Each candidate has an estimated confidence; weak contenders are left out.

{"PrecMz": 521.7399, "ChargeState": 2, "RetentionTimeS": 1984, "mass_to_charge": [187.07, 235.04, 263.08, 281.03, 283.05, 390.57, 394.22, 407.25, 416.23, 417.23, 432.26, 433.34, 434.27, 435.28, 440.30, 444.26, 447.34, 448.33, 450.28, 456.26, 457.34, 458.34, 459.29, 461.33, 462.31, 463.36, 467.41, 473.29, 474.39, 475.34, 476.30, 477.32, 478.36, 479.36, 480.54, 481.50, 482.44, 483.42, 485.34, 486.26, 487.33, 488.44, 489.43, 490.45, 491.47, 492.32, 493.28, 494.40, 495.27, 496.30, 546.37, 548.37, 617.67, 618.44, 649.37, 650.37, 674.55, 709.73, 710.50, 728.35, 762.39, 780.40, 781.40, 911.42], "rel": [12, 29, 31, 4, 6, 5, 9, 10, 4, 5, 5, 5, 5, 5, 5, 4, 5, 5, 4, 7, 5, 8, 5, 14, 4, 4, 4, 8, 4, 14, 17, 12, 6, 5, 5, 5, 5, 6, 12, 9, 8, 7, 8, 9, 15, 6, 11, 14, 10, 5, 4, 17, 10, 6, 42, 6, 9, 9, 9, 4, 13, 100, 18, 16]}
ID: MMMTSGASVK
Estimated probability: 99%
Modified residues: none
Chemical formula: C41H75N11O14S3
Monoisotopic mass: 1041.4657 Da
Precursor error: -0.4 ppm
Backbone bonds with an ion: 5 of 9
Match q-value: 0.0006
Source protein: ADP/ATP translocase (TCDM_00508, V5BWX9)
Protein positions: 242-251
Precursor neutral mass: 1041.465 Da
What each peak is: y5 461.33 | y6 548.37 | y7 649.37 | y8 780.40 | y9 911.42 | y9^2 456.26 | b2 263.08 | b3 394.22 | b4 495.27 | y5-17 444.26 | y8-18 762.39 | a2 235.04 | y5 M+1 462.31 | b4 M+1 496.30 | y7 M+1 650.37 | y8 M+1 781.40

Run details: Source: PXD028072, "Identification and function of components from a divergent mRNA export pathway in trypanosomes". This sample is of Trypanosoma cruzi Dm28c origin. Recorded for this sample: strain: Dm28c; treatment: pull-down bait TcSub2. The peptides come from proteins digested with trypsin. Acquired on LTQ Orbitrap XL ETD. Fragment tolerance: 0.5 m/z.